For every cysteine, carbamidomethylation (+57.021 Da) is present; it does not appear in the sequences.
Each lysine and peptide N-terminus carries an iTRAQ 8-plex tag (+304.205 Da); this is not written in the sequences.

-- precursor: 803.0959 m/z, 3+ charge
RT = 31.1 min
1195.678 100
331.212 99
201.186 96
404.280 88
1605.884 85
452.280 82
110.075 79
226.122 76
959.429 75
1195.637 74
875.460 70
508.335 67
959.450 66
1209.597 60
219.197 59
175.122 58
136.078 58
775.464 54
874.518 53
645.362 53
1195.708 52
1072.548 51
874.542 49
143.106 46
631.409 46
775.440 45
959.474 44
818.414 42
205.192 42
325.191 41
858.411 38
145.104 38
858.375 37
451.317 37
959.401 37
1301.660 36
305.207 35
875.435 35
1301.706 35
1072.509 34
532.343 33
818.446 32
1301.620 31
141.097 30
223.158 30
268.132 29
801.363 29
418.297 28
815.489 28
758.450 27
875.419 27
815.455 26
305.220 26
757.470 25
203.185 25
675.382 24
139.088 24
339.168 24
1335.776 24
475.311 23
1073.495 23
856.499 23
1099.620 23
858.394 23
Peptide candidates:
- VAGVGSVPQVHITGPEEDGVR - 0.99
Elemental formula: C97[13C]7H171N30[15N]O34 | Calculated monoisotopic mass: 2406.2810 Da | Error: -6.3 ppm | Cleavages seen: 14 of 20 | Neutral mass: 2406.266 Da | Residues the ladder does not order: G5-S6, P8-Q9, P15-D18, G19-V20
Fragment assignments: y1 (175.122) | y3 (331.212) | b1 (404.280) | b2 (475.311) | b3 (532.343) | b4 (631.409) | b6 (775.464) | y7 (801.363) | y8 (858.394) | b7 (874.518) | y9 (959.450) | y10 (1072.509) | b9 (1099.620) | y11 (1209.597) | b11 (1335.776)

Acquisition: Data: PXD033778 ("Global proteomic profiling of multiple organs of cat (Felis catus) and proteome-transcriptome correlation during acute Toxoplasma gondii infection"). The material is from Felis catus. Experimental condition: time: 7 days post-infection. Digest: trypsin. Mass spectrometer used: TripleTOF 5600.